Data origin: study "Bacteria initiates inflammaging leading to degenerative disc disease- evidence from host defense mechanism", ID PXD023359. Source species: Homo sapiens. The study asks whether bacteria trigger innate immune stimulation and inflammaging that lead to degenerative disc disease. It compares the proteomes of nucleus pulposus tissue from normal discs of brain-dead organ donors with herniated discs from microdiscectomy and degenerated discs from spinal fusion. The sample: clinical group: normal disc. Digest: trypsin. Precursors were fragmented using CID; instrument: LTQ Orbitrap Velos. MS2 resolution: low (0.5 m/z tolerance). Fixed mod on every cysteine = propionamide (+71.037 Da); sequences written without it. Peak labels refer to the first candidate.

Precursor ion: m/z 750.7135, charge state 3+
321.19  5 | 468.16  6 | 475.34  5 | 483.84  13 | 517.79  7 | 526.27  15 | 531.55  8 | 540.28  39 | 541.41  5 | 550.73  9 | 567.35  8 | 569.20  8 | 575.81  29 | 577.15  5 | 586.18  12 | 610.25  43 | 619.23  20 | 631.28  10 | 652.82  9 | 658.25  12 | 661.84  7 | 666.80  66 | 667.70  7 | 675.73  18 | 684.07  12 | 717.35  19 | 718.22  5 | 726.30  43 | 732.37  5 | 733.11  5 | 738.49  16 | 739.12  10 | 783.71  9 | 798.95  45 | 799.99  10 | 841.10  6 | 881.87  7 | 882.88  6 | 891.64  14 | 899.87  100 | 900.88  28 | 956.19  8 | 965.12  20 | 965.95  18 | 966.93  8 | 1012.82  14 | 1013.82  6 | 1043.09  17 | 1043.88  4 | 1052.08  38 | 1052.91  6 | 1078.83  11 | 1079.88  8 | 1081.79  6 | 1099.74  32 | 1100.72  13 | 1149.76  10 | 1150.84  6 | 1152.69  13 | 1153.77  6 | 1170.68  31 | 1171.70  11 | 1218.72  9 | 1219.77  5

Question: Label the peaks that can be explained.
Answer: y2 +CK = 321.19 | y3 +F = 468.16 | y4 +T = 569.20 | y9^2 = 550.73 | y10^2 +A = 586.18 | b6 = 738.49 | b8^2 +NN = 483.84 | b9^2 +I = 540.28 | b10^2 +A = 575.81 | b13^2 +SIT = 726.30 | b9-H2O^2 = 531.55

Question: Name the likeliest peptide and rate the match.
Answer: VIHLQFNNIASITDDTFCK (99%)

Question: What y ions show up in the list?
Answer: y2, y3, y4, y9 and y10.

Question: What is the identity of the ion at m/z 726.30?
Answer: For m/z 726.30, the assignment is b13^2: the first 13 residues (VIHLQFNNIASIT), charge 2+.

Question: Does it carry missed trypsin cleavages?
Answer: No missed cleavages.

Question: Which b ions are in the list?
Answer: b6, b8, b9, b10 and b13.